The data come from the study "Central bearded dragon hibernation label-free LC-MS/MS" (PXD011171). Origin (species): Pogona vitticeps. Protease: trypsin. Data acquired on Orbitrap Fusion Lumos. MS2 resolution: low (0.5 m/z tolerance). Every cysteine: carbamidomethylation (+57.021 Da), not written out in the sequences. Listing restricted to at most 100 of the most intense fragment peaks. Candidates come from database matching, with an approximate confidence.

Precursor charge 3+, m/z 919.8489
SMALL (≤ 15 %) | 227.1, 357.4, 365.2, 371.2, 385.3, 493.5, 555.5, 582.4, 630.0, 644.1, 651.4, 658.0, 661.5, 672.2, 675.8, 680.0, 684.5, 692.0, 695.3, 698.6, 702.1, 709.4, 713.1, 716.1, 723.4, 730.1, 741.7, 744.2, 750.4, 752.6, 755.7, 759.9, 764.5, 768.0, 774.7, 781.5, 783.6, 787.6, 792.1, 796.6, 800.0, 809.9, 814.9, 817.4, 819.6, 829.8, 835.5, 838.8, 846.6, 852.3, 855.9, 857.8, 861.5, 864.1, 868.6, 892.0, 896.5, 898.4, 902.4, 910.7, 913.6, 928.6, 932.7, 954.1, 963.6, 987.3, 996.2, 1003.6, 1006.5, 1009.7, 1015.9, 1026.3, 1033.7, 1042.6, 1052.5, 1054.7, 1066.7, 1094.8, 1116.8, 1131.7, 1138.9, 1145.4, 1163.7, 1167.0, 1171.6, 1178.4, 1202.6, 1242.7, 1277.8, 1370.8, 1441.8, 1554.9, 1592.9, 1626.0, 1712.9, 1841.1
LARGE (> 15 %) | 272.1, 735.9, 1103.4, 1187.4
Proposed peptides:
  TGIIPAPGPIQSAIAKAENFPELAPVR, 0.99
Modified residues: none; Theoretical neutral mass: 2756.5225 Da; Mass error: +0.9 ppm; Backbone bonds with an ion: 18 of 26; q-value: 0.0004; Measured neutral mass: 2756.525 Da
Fragment ions: y5 = 555.5; y7 = 781.5; y8 = 928.6; y9 = 1042.6; y10 = 1171.6; y11 = 1242.7; y12 = 1370.8; y13 = 1441.8; y14 = 1554.9; y15 = 1626.0; y16 = 1712.9; y17 = 1841.1; y19++ = 1026.3; y20++ = 1054.7; y21++ = 1103.4; y21+++ = 735.9; y22++ = 1138.9; y23++ = 1187.4; y23+++ = 792.1; b3 = 272.1; b4 = 385.3; y7-NH3 = 764.5; a4 = 357.4